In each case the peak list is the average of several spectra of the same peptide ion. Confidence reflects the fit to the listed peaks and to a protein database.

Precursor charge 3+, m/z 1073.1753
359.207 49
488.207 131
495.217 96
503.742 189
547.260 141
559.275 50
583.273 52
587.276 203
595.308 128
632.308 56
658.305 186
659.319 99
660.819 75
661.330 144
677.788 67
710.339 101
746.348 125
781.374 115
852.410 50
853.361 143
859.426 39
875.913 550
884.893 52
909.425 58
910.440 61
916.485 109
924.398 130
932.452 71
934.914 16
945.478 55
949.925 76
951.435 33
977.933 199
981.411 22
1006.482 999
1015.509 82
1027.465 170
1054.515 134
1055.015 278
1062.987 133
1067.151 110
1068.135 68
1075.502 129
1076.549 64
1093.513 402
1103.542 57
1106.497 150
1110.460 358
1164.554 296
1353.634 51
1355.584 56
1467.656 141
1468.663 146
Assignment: YVSYPDGAAGEPFLPGFEGVASPGAADYGLSR - near certain
Modified residues: none
Theoretical neutral mass: 3216.5040 Da
Ion assignments:
488.21 int(PGFEG)
495.22 b4-18
503.74 y10(2+)
547.26 y11(2+)
587.28 int(PGFEGV)
595.31 y5
632.31 y13(2+)
660.82 y14(2+)
710.34 y6
781.37 y7
852.41 y8
853.36 b8
875.91 y18(2+)
909.43 y9
910.44 y9 iso1
924.40 b9
932.45 y19(2+)
981.41 b10
1006.48 y10
1054.52 y21(2+)
1055.02 y21(2+) iso1
1067.15 precursor-18(3+)
1075.50 y11-18
1093.51 y11
1110.46 b11
1164.55 y12
1467.66 b14
1468.66 b14 iso1

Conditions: Organism(s): Zea mays. Ion dissociation was performed by CID.